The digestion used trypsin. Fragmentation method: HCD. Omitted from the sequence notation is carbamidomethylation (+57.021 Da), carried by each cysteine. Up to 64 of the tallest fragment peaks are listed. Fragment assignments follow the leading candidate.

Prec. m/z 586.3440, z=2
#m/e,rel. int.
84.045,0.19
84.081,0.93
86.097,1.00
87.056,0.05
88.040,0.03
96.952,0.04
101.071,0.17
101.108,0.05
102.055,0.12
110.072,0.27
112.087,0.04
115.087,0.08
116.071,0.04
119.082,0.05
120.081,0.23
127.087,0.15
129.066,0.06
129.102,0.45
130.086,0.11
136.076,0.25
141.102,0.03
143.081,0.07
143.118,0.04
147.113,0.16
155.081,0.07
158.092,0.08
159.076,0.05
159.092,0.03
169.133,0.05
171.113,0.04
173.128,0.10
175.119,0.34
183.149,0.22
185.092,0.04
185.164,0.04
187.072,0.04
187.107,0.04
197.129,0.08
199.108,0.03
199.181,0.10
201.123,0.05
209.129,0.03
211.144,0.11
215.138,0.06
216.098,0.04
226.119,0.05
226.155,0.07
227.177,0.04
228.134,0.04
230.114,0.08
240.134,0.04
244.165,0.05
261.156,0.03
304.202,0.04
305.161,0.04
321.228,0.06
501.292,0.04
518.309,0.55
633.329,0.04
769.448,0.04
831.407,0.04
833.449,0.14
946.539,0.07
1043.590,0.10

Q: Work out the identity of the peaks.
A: 175.119: y1; 518.309: y4; 633.329: y5; 833.449: y7; 946.539: y8; 1043.590: y9; 226.155: b2; 158.092: y1-NH3; 305.161: y2-NH3; 209.129: b2-NH3; 321.228: b3-H2O; 101.108: a1; 84.081: immonium K-NH3; 86.097: immonium L/I; 88.040: immonium D; 112.087: immonium R-NH3; 120.081: immonium F

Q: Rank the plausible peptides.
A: KPLTVDPVFR (prob. 99%)

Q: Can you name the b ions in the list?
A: b2.

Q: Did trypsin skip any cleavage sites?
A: Zero missed sites.

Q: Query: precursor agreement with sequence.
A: From the calculated m/z, 586.3453, an error of -2.3 ppm follows.